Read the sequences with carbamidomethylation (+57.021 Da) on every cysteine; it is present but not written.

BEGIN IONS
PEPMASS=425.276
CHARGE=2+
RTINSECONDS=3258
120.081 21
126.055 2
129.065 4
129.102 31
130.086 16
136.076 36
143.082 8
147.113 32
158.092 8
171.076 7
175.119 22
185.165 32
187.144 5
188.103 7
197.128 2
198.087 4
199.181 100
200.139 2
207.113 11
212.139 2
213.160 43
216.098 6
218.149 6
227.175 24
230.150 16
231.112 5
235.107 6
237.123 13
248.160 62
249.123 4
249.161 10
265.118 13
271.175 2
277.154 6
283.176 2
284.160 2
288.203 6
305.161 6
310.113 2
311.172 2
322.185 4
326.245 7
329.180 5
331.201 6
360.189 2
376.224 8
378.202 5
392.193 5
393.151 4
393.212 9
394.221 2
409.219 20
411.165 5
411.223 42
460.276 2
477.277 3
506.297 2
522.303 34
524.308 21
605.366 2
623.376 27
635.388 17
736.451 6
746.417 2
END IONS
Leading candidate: LIVLYTK (prob. 0.99)
Mods: none
Chemical formula: C42H72N8O10
Backbone bonds with an ion: 5 of 6
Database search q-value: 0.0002
Precursor neutral mass: 848.537 Da
Fragment matches:
129.102  y1-H2O
130.086  y1-NH3
136.076  imm. Y
147.113  y1
185.165  int IV-CO
199.181  a2
213.160  int IV
227.175  b2
230.150  y2-H2O
237.123  int YT-CO
248.160  y2
249.161  int LY-CO
265.118  int YT
277.154  int LY
326.245  b3
360.189  int LYT-H2O
376.224  int VLY
378.202  int LYT
393.212  y3-H2O
411.223  y3
506.297  y4-H2O
524.308  y4
605.366  y5-H2O
623.376  y5
Likely interfering peptide: NTLISFR/2 at m/z 425.74, with y1 175.119, b2 216.098, y2 322.185, b3 329.180, y3 409.219, y4 522.303, y5 635.388

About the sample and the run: The peptides come from proteins digested with trypsin. Run on Q Exactive.